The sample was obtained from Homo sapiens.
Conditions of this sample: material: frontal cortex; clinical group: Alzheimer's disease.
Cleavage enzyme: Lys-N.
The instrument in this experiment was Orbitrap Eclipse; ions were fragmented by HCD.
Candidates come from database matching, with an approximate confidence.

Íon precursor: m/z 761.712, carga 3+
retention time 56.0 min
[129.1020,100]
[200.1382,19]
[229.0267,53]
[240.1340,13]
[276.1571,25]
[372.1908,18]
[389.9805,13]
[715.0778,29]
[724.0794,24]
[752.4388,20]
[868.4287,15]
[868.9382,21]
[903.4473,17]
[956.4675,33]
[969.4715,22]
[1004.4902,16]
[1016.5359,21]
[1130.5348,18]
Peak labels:
276.16 y2
903.45 y9
1016.54 y10
956.47 y18(2+)
372.19 b3
1130.53 b10
868.94 b16(2+)
1004.49 b19(2+)
240.13 b2-NH3
Top hit: KQDPFQESGLHLSPTAAEAKE - 90%
Backbone bonds with an ion: 6 of 20